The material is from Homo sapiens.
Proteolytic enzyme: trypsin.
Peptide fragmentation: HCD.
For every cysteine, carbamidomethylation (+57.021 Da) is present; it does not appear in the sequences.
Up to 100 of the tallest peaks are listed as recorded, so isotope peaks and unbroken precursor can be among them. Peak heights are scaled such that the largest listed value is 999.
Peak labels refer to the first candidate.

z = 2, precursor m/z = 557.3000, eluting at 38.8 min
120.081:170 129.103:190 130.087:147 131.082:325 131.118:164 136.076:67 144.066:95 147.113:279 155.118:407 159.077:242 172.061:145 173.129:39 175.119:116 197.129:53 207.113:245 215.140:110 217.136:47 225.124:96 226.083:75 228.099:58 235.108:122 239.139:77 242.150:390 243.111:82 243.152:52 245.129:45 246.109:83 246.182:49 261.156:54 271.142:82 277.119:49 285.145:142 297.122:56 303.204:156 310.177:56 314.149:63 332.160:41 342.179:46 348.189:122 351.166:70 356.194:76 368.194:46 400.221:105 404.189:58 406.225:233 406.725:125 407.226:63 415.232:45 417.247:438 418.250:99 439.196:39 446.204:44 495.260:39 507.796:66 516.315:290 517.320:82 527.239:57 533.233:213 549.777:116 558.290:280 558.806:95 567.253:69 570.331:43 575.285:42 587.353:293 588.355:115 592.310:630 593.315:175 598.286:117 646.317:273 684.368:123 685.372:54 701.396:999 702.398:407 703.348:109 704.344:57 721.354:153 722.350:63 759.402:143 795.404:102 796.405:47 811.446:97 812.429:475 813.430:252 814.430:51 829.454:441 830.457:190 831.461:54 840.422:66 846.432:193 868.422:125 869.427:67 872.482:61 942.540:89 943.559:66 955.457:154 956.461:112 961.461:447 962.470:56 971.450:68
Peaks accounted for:
m/z 129.103: y(1)-H2O+
m/z 130.087: y(1)-NH3+
m/z 144.066: a(1)+
m/z 147.113: y(1)+
m/z 172.061: b(1)+
m/z 246.182: y(2)+
m/z 271.142: internal VNG
m/z 285.145: b(2)+
m/z 303.204: y(3)+
m/z 314.149: internal QNA
m/z 342.179: internal AVNG
m/z 356.194: internal IQN
m/z 400.221: y(4)-NH3+
m/z 415.232: y(8)++
m/z 417.247: y(4)+
m/z 418.250: y(4)+ 13C
m/z 516.315: y(5)+
m/z 517.320: y(5)+ 13C
m/z 570.331: y(6)-NH3+
m/z 587.353: y(6)+
m/z 588.355: y(6)+ 13C
m/z 598.286: b(5)+
m/z 684.368: y(7)-NH3+
m/z 685.372: y(7)-NH3+ 13C
m/z 701.396: y(7)+
m/z 702.398: y(7)+ 13C
m/z 812.429: y(8)-NH3+
m/z 813.430: y(8)-NH3+ 13C
m/z 814.430: y(8)-NH3+ 13C2
m/z 829.454: y(8)+
m/z 830.457: y(8)+ 13C
m/z 831.461: y(8)+ 13C2
m/z 840.422: a(8)+
m/z 868.422: b(8)+
m/z 869.427: b(8)+ 13C
m/z 942.540: y(9)+
Top candidate: [Acetyl]-EIQNAVNGVK
Certainty: almost certain
Modified residues: acetylation on the N-terminus
Formula: C47H80N14O17
Error: +2.6 ppm
Protein match: Clusterin (CLU, P10909)
Precursor neutral mass: 1112.585 Da
Order not fixed by the main ion series: none